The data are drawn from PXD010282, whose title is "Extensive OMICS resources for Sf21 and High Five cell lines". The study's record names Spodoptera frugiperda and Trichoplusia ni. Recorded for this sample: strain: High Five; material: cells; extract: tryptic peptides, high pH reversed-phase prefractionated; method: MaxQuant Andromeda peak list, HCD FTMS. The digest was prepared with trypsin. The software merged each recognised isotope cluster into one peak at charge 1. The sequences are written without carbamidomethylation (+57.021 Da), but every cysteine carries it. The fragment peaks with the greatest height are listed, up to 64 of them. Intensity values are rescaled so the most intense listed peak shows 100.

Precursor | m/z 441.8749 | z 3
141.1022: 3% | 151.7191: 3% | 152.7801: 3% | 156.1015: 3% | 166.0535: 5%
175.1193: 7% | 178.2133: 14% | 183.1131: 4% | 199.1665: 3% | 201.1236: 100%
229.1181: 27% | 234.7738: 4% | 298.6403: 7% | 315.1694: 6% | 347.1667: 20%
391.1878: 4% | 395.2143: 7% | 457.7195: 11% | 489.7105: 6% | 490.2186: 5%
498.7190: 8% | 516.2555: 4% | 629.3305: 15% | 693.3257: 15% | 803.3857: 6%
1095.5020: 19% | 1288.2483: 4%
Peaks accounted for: y1 175.1193, y4^2+ 298.6403, y5 693.3257, y5^2+ 347.1667, y8^2+ 498.7190, y9 1095.5020, b2 229.1181, y3-CH4SO 395.2143, y5-CH4SO 629.3305, y5-CH4SO^2+ 315.1694, y8-H2O^2+ 489.7105, a2 201.1236
Matches:
1. DLVESSPHM(+15.99)HR	near certain, 99%
Theoretical neutral mass: 1322.6037 Da; Precursor mass error: -0.7 ppm; Intensity explained: 76%; Bond coverage: 5 of 10; Protein: Gem-associated protein 5-like (LOC113507272, A0A7E5WYK4); Order not shown by the fragments: D1-L2, E4-S6, H8-H10